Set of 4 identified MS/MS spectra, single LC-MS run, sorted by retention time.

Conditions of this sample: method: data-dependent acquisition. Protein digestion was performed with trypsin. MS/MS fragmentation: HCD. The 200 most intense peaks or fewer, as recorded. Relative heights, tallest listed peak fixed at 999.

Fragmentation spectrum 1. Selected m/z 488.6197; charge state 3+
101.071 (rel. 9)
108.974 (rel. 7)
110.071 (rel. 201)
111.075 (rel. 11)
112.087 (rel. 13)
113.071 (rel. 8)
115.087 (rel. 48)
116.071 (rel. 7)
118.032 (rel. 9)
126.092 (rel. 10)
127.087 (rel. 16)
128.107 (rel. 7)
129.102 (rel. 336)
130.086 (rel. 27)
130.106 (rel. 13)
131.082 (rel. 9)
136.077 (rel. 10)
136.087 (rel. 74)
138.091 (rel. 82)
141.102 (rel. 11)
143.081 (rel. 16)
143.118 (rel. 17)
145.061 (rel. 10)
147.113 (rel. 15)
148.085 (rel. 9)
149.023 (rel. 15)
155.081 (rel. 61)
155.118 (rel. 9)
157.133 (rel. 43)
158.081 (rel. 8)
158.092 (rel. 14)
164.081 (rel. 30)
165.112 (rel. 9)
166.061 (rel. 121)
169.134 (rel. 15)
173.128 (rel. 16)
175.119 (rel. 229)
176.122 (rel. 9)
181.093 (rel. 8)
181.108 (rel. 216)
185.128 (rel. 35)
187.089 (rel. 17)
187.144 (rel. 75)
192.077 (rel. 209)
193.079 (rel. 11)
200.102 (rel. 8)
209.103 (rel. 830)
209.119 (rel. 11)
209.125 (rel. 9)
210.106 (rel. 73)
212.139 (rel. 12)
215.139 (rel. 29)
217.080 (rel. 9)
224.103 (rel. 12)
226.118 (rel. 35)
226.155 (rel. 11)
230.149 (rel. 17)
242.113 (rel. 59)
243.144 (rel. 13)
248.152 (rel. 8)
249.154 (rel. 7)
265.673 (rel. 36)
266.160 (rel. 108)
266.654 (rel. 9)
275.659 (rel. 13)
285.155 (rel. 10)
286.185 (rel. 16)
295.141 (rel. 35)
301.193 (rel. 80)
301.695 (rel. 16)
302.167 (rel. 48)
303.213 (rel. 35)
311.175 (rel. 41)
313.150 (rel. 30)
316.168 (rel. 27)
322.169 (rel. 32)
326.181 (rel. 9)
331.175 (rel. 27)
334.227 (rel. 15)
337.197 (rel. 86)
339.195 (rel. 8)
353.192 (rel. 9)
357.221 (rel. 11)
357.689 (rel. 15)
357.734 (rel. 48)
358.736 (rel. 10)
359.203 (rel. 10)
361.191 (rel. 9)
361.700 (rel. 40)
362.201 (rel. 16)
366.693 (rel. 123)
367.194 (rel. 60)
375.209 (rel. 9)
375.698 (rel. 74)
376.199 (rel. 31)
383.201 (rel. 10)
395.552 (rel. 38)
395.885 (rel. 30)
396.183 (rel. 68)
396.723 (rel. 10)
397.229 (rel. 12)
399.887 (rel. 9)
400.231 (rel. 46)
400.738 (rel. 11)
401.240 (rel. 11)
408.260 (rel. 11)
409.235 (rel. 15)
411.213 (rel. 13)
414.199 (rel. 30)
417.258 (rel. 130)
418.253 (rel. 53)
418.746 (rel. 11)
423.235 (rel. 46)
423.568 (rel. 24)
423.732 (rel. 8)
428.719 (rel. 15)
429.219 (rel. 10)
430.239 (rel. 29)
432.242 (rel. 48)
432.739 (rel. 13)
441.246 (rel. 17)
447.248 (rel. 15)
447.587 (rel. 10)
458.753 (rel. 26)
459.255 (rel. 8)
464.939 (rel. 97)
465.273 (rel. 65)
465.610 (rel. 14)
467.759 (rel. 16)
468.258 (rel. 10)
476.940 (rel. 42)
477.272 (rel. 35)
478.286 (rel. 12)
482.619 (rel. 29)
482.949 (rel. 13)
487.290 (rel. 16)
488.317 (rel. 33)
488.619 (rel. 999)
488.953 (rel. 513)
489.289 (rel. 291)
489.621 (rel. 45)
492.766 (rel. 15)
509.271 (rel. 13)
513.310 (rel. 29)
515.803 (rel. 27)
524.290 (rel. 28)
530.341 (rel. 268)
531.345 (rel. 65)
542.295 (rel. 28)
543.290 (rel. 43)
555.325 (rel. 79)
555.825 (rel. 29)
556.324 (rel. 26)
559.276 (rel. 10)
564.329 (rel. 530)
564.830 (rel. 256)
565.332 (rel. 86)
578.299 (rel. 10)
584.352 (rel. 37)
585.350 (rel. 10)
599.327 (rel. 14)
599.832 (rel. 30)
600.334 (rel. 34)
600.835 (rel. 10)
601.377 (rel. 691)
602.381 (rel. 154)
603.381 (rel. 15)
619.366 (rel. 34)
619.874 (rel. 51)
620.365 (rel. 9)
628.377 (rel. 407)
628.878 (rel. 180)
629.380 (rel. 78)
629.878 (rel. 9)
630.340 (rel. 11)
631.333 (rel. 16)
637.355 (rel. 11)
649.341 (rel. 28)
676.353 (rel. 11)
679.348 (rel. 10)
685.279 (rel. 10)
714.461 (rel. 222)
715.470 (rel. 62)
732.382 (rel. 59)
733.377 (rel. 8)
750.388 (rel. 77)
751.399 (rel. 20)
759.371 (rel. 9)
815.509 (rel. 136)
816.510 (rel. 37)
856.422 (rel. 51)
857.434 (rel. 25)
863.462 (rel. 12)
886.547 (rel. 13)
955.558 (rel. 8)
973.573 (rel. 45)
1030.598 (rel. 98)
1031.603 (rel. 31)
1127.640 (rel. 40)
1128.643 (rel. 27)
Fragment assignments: {"175.119": "y1 +R", "303.213": "y2 +K", "417.258": "y3 +N", "530.341": "y4 +L", "265.673": "y4(2+)", "601.377": "y5 +A", "301.193": "y5(2+)", "714.461": "y6 +I", "357.734": "y6(2+)", "815.509": "y7 +T", "408.260": "y7(2+)", "886.547": "y8 +A", "973.573": "y9 +S", "1030.598": "y10 +G", "515.803": "y10(2+)", "564.329": "y11(2+) +P", "628.377": "y12(2+) +K", "464.939": "y13(3+) +H", "209.103": "b2 +AH", "337.197": "b3 +K", "578.299": "b6 +PGS", "649.341": "b7 +A", "750.388": "b8 +T", "375.698": "b8(2+)", "432.242": "b9(2+) +I", "467.759": "b10(2+) +A", "158.092": "y1-NH3", "286.185": "y2-NH3", "400.231": "y3-NH3", "513.310": "y4-NH3", "584.352": "y5-NH3", "478.286": "y9-H2O(2+)", "555.325": "y11-H2O(2+)", "619.366": "y12-H2O(2+)", "631.333": "b7-H2O", "316.168": "b7-H2O(2+)", "732.382": "b8-H2O", "366.693": "b8-H2O(2+)", "423.235": "b9-H2O(2+)", "458.753": "b10-H2O(2+)", "181.108": "a2", "482.619": "precursor-H2O(3+)", "488.619": "precursor(3+)", "127.087": "int PG-CO", "145.061": "int GS", "155.081": "int PG", "157.133": "int IA-CO", "185.128": "int IA", "187.144": "int TI-CO", "215.139": "int TI", "224.103": "int PGS-H2O", "226.155": "int KP", "242.113": "int PGS", "243.144": "int NK", "266.160": "int HK", "313.150": "int PGSA", "414.199": "int PGSAT", "110.071": "H immonium", "112.087": "R-NH3 immonium", "111.075": "H immonium M+1", "176.122": "y1 M+1", "210.106": "b2 M+1", "301.695": "y5(2+) M+1", "367.194": "b8-H2O(2+) M+1", "376.199": "b8(2+) M+1", "432.739": "b9(2+) M+1", "459.255": "b10-H2O(2+) M+1", "465.273": "y13(3+) M+1", "465.610": "y13(3+) M+2", "468.258": "b10(2+) M+1", "482.949": "precursor-H2O(3+) M+1", "488.953": "precursor(3+) M+1", "489.289": "precursor(3+) M+2", "489.621": "precursor(3+) M+3", "531.345": "y4 M+1", "555.825": "y11-H2O(2+) M+1", "556.324": "y11-H2O(2+) M+2", "564.830": "y11(2+) M+1", "565.332": "y11(2+) M+2", "585.350": "y5-NH3 M+1", "602.381": "y5 M+1", "603.381": "y5 M+2", "628.878": "y12(2+) M+1", "629.380": "y12(2+) M+2", "629.878": "y12(2+) M+3", "715.470": "y6 M+1", "816.510": "y7 M+1", "1031.603": "y10 M+1"}
Top candidate: AHKPGSATIALNKR (0.99)

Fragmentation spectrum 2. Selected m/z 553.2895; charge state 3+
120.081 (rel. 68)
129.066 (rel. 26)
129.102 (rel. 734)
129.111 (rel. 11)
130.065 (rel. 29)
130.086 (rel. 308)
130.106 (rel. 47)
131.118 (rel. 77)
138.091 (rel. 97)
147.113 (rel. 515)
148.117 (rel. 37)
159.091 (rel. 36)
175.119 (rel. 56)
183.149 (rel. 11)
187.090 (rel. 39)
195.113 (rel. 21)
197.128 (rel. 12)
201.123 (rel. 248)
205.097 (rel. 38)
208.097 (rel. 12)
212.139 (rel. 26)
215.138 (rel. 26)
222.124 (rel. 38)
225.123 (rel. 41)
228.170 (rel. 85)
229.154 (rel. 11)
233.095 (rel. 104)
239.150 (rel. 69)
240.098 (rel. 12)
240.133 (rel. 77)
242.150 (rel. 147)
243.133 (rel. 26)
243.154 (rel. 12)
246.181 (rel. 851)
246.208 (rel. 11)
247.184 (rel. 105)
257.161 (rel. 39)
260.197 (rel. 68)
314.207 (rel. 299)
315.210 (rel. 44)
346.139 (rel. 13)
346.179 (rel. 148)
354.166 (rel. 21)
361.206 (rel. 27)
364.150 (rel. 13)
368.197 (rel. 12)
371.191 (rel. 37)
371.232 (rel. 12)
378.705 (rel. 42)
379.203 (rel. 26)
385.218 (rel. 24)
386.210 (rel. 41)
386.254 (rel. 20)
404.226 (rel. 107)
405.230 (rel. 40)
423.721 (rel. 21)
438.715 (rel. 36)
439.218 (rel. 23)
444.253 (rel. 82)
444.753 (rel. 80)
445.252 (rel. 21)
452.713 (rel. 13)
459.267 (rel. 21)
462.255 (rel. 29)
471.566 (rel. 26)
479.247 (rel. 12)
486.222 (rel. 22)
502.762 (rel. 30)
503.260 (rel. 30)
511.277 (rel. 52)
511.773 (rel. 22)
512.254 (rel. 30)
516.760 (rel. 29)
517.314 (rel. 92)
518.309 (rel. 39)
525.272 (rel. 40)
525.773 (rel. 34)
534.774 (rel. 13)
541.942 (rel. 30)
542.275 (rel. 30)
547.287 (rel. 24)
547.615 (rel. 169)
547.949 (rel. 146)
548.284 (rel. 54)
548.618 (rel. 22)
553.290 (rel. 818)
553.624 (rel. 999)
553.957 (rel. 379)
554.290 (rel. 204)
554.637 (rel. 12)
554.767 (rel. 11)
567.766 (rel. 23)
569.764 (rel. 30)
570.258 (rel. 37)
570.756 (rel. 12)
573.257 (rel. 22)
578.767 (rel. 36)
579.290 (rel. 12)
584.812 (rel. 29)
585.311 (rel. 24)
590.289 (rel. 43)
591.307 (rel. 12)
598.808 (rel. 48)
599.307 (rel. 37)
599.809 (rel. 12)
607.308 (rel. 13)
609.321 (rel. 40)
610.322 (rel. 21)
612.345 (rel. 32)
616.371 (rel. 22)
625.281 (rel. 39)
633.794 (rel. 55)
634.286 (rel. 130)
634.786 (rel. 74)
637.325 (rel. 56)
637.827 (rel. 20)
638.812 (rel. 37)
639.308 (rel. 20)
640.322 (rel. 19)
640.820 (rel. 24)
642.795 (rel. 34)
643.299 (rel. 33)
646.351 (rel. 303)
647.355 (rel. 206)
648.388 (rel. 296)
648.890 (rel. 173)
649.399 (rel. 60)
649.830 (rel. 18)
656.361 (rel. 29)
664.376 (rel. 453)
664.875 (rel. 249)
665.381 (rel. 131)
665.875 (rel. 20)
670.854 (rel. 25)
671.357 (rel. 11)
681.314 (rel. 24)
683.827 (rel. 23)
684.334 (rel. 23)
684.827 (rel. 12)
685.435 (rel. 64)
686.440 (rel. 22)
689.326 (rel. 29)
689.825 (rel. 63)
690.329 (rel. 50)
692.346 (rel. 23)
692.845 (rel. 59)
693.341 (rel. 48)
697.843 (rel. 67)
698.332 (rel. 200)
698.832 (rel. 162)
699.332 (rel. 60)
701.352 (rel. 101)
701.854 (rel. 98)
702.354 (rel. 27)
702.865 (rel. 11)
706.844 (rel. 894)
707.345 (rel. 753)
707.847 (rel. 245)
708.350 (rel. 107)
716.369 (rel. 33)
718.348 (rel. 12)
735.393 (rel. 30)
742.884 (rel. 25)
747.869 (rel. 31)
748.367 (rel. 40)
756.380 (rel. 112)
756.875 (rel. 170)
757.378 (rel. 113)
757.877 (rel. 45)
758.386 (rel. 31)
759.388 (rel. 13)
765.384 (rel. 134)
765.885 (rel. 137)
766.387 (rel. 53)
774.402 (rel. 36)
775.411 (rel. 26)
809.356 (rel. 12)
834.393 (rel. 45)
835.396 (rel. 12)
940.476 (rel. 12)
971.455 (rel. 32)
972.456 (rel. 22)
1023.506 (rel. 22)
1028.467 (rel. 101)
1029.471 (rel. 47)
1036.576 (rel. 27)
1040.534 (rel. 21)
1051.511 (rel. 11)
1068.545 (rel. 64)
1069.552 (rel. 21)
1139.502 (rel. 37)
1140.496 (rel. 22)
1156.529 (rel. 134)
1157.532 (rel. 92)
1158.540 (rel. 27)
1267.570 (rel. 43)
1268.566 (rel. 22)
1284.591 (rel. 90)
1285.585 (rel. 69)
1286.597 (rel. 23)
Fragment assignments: {"147.113": "y1 +K", "246.181": "y2 +V", "361.206": "y3 +D", "462.255": "y4 +T", "609.321": "y5 +F", "637.325": "y10(2+)", "701.352": "y11(2+) +Q", "765.384": "y12(2+) +Q", "257.161": "b2 +KQ", "385.218": "b3 +Q", "735.393": "b6 +GHR", "525.272": "b8(2+) +QW", "598.808": "b9(2+) +F", "706.844": "b11(2+) +TD", "756.380": "b12(2+) +V", "129.102": "y1-H2O", "130.086": "y1-NH3", "228.170": "y2-H2O", "229.154": "y2-NH3", "591.307": "y5-H2O", "692.346": "y11-H2O(2+)", "692.845": "y11-NH3(2+)", "756.875": "y12-NH3(2+)", "239.150": "b2-H2O", "240.133": "b2-NH3", "120.081": "b2-H2O(2+)", "423.721": "b7-NH3(2+)", "516.760": "b8-NH3(2+)", "590.289": "b9-NH3(2+)", "640.322": "b10-H2O(2+)", "640.820": "b10-NH3(2+)", "697.843": "b11-H2O(2+)", "698.332": "b11-NH3(2+)", "747.869": "b12-NH3(2+)", "547.287": "precursor-H2O(3+)", "547.615": "precursor-NH3(3+)", "553.290": "precursor(3+)", "346.139": "int FTD-H2O", "364.150": "int FTD", "479.247": "int QGHR", "159.091": "W immonium", "148.117": "y1 M+1", "247.184": "y2 M+1", "525.773": "b8(2+) M+1", "547.949": "precursor-NH3(3+) M+1", "548.284": "precursor-NH3(3+) M+2", "548.618": "precursor-NH3(3+) M+3", "553.624": "precursor(3+) M+1", "553.957": "precursor(3+) M+2", "554.290": "precursor(3+) M+3", "599.307": "b9(2+) M+1", "599.809": "b9(2+) M+2", "610.322": "y5 M+1", "637.827": "y10(2+) M+1", "693.341": "y11-NH3(2+) M+1", "698.832": "b11-NH3(2+) M+1", "699.332": "b11-NH3(2+) M+2", "701.854": "y11(2+) M+1", "702.354": "y11(2+) M+2", "707.345": "b11(2+) M+1", "707.847": "b11(2+) M+2", "708.350": "b11(2+) M+3", "748.367": "b12-NH3(2+) M+1", "757.378": "y12-NH3(2+) M+1", "757.877": "y12-NH3(2+) M+2", "758.386": "y12-NH3(2+) M+3", "765.885": "y12(2+) M+1", "766.387": "y12(2+) M+2"}
Top candidate: KQQGHRQWFTDVK (0.99)

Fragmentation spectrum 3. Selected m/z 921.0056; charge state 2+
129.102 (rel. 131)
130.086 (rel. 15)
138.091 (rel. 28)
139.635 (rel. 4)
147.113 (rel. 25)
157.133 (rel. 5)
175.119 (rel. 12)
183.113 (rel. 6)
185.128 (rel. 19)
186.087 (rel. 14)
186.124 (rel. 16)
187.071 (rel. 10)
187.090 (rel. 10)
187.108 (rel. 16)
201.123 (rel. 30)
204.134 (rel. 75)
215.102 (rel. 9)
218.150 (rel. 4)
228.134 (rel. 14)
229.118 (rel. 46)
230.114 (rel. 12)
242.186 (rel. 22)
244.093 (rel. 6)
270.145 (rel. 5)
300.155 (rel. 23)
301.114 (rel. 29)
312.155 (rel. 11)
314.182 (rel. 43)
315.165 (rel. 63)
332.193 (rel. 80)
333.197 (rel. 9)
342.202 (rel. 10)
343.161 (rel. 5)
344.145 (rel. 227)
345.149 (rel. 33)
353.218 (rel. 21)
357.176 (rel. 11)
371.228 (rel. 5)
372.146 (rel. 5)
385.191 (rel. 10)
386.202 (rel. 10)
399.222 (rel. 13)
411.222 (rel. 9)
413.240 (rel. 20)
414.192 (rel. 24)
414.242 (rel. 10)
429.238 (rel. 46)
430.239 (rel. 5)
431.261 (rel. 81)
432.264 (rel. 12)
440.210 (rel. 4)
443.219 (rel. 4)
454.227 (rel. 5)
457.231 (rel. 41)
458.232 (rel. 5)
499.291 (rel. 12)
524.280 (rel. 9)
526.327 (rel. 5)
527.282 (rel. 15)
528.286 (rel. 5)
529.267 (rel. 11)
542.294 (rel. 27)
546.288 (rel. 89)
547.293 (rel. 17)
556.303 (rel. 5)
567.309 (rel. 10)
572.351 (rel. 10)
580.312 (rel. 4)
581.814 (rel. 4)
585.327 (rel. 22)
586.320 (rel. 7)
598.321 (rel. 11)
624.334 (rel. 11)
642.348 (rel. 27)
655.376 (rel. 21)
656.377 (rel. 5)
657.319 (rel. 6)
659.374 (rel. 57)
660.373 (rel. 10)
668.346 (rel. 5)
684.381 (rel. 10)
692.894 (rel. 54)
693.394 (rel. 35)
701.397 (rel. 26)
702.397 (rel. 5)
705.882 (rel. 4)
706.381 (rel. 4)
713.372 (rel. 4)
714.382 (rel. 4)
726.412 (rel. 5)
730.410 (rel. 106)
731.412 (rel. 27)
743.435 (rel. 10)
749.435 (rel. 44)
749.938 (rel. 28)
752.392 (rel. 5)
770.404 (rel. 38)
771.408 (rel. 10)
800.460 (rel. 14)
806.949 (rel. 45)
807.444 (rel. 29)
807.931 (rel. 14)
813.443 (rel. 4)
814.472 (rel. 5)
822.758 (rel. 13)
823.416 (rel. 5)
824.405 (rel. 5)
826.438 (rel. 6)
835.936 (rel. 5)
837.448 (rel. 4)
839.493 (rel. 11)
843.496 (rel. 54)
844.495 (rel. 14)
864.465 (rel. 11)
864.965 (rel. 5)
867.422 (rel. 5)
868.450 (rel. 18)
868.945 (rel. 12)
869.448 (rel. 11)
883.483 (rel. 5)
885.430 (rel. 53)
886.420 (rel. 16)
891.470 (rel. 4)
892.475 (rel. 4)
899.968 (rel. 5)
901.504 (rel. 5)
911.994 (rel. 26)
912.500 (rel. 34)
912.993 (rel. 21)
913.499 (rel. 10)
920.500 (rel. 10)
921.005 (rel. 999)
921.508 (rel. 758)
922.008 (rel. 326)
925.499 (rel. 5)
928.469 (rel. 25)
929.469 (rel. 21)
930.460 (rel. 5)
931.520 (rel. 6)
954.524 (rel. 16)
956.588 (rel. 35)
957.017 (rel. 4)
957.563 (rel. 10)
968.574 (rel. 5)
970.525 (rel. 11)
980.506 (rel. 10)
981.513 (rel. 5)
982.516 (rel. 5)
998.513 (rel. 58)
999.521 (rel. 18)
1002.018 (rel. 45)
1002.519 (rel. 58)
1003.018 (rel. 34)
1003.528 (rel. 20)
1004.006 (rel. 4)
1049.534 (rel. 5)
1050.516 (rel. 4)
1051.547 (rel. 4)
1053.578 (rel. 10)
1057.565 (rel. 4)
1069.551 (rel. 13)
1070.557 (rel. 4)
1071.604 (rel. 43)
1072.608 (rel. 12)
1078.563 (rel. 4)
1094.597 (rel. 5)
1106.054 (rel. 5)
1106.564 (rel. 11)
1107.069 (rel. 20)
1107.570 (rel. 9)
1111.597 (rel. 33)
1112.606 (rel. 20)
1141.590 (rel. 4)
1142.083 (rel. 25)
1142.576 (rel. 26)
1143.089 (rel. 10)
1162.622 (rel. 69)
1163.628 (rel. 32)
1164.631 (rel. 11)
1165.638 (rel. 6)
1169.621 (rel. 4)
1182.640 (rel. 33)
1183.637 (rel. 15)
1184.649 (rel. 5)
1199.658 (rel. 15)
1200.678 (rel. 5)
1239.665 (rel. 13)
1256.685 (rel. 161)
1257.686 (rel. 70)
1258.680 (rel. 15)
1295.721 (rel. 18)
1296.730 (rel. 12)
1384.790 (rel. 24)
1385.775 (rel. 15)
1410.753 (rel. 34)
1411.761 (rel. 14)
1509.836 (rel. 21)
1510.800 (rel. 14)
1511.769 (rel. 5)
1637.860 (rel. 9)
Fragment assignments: {"147.113": "y1 +K", "204.134": "y2 +G", "332.193": "y3 +Q", "431.261": "y4 +V", "546.288": "y5 +D", "659.374": "y6 +L", "730.410": "y7 +A", "843.496": "y8 +I", "956.588": "y9 +I", "1071.604": "y10 +D", "1199.658": "y11 +Q", "1256.685": "y12 +G", "1384.790": "y13 +K", "692.894": "y13(2+)", "749.435": "y14(2+) +L", "806.949": "y15(2+) +D", "864.465": "y16(2+) +D", "229.118": "b2 +ID", "344.145": "b3 +D", "457.231": "b4 +L", "585.327": "b5 +K", "642.348": "b6 +G", "770.404": "b7 +Q", "885.430": "b8 +D", "443.219": "b8(2+)", "998.513": "b9 +I", "1111.597": "b10 +I", "556.303": "b10(2+)", "1182.640": "b11 +A", "1295.721": "b12 +L", "1410.753": "b13 +D", "705.882": "b13(2+)", "1637.860": "b15 +VQ", "129.102": "y1-H2O", "130.086": "y1-NH3", "186.124": "y2-H2O", "187.108": "y2-NH3", "314.182": "y3-H2O", "315.165": "y3-NH3", "529.267": "y5-NH3", "1239.665": "y12-NH3", "684.381": "y13-NH3(2+)", "567.309": "b5-H2O", "624.334": "b6-H2O", "752.392": "b7-H2O", "867.422": "b8-H2O", "980.506": "b9-H2O", "201.123": "a2", "429.238": "a4", "970.525": "a9", "911.994": "precursor-H2O(2+)", "912.500": "precursor-NH3(2+)", "921.005": "precursor(2+)", "157.133": "int IA-CO", "185.128": "int IA", "186.087": "int GQ", "215.102": "int DV", "228.134": "int VQ", "242.186": "int LK", "244.093": "int QD", "300.155": "int ALD", "301.114": "int GQD", "342.202": "int DII", "343.161": "int DVQ", "357.176": "int QDI", "399.222": "int ALDV", "413.240": "int DIIA", "333.197": "y3 M+1", "345.149": "b3 M+1", "414.242": "int DIIA M+1", "430.239": "a4 M+1", "432.264": "y4 M+1", "458.232": "b4 M+1", "547.293": "y5 M+1", "660.373": "y6 M+1", "693.394": "y13(2+) M+1", "706.381": "b13(2+) M+1", "731.412": "y7 M+1", "749.938": "y14(2+) M+1", "771.408": "b7 M+1", "807.444": "y15(2+) M+1", "844.495": "y8 M+1", "864.965": "y16(2+) M+1", "921.508": "precursor(2+) M+1", "922.008": "precursor(2+) M+2", "981.513": "b9-H2O M+1", "982.516": "b9-H2O M+2", "999.521": "b9 M+1", "1072.608": "y10 M+1", "1112.606": "b10 M+1", "1183.637": "b11 M+1", "1184.649": "b11 M+2", "1257.686": "y12 M+1", "1258.680": "y12 M+2", "1296.730": "b12 M+1", "1411.761": "b13 M+1"}
Top candidate: IDDLKGQDIIALDVQGK (0.99)

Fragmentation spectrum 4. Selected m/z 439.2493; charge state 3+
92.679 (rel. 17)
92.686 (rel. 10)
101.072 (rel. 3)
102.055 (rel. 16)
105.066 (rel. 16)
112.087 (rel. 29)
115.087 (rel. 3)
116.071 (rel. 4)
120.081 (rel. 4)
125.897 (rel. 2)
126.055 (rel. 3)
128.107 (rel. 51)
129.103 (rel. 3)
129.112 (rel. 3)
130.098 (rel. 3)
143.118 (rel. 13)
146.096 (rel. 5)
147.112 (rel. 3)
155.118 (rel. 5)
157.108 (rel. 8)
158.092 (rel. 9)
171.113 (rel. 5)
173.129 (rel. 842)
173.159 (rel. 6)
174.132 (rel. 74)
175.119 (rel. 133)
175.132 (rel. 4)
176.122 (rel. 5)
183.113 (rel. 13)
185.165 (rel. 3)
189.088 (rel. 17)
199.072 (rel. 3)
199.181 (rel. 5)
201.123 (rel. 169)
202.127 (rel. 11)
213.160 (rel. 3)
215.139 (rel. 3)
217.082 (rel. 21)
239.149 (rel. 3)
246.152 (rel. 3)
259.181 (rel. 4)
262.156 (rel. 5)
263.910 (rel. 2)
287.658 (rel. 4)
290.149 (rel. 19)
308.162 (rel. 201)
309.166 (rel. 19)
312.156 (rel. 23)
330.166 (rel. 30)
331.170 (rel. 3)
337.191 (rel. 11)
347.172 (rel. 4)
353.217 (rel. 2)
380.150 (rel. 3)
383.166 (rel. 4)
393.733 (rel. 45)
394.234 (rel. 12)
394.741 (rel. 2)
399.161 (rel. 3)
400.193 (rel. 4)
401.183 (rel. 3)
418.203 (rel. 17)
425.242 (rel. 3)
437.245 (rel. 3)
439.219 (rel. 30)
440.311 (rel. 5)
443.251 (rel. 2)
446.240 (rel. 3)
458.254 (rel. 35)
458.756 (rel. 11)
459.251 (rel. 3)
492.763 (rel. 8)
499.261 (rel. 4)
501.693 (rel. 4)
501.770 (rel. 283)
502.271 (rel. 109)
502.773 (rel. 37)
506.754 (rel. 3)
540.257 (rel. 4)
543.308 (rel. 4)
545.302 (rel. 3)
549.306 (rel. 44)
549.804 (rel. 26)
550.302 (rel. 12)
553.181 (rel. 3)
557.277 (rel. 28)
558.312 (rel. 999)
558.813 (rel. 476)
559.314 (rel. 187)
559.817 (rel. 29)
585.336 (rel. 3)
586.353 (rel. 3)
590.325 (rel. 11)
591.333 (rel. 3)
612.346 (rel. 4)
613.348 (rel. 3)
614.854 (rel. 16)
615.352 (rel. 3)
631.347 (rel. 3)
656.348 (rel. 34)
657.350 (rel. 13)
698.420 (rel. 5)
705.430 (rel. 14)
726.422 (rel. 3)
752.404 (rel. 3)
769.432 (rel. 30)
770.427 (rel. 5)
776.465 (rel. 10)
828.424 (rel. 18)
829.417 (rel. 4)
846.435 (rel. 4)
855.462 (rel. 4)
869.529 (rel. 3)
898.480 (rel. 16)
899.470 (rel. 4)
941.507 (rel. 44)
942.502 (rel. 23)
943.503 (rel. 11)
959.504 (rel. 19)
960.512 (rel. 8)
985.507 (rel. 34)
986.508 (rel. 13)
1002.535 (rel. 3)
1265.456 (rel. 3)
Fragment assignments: {"175.119": "y1 +R", "290.149": "y2 +D", "418.203": "y3 +Q", "287.658": "y4(2+) +R", "337.191": "y5(2+) +V", "393.733": "y6(2+) +L", "458.254": "y7(2+) +E", "1002.535": "y8 +S", "501.770": "y8(2+)", "558.312": "y9(2+) +L", "614.854": "y10(2+) +I", "201.123": "b2 +SI", "157.108": "y1-H2O", "158.092": "y1-NH3", "400.193": "y3-H2O", "557.277": "y4-NH3", "656.348": "y5-NH3", "769.432": "y6-NH3", "898.480": "y7-NH3", "985.507": "y8-NH3", "492.763": "y8-H2O(2+)", "549.306": "y9-H2O(2+)", "183.113": "b2-H2O", "173.129": "a2", "185.165": "int LV-CO", "189.088": "int SE-CO", "199.072": "int SE-H2O", "213.160": "int LV", "217.082": "int SE", "312.156": "int LSE-H2O", "330.166": "int LSE", "443.251": "int ILSE", "499.261": "int VRQD", "101.072": "Q immonium", "102.055": "E immonium", "112.087": "R-NH3 immonium", "129.112": "R immonium", "174.132": "a2 M+1", "176.122": "y1 M+1", "202.127": "b2 M+1", "331.170": "int LSE M+1", "394.234": "y6(2+) M+1", "458.756": "y7(2+) M+1", "502.271": "y8(2+) M+1", "502.773": "y8(2+) M+2", "549.804": "y9-H2O(2+) M+1", "550.302": "y9-H2O(2+) M+2", "558.813": "y9(2+) M+1", "559.314": "y9(2+) M+2", "559.817": "y9(2+) M+3", "615.352": "y10(2+) M+1", "657.350": "y5-NH3 M+1", "986.508": "y8-NH3 M+1"}
Top candidate: SILSELVRQDR (0.99)